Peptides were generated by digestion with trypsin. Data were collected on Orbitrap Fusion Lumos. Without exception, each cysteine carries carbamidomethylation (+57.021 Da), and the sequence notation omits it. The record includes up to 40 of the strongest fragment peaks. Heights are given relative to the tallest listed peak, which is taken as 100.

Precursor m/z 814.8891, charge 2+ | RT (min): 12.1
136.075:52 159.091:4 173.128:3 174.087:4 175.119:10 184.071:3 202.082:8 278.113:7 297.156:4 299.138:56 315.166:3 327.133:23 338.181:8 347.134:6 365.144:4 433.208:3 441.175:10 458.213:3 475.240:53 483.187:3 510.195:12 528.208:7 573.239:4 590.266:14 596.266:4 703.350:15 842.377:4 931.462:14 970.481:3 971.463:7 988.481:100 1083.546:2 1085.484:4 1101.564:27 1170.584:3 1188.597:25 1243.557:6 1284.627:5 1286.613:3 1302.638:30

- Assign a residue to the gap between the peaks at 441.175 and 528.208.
  A residue mass of 87.032, that of serine (S), matches the observed gap of 87.033.

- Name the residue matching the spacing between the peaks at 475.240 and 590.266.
  That is a gap of 115.026, so it matches aspartate (D) (residue mass 115.027).

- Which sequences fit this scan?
  YYNSIGDIIDHYR (prob. 0.99)

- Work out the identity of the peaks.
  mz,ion
175.119,y1
338.181,y2
475.240,y3
590.266,y4
703.350,y5
931.462,y7
988.481,y8
1101.564,y9
1188.597,y10
1302.638,y11
327.133,b2
441.175,b3
528.208,b4
458.213,y3-NH3
573.239,y4-NH3
971.463,y8-NH3
1083.546,y9-H2O
1170.584,y10-H2O
1284.627,y11-H2O
510.195,b4-H2O
299.138,a2
174.087,int NS-CO
184.071,int NS-H2O
202.082,int NS
278.113,int YN
297.156,int NSI-H2O
315.166,int NSI
347.134,int YNS-H2O
365.144,int YNS
136.075,imm. Y

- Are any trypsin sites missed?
  It has none.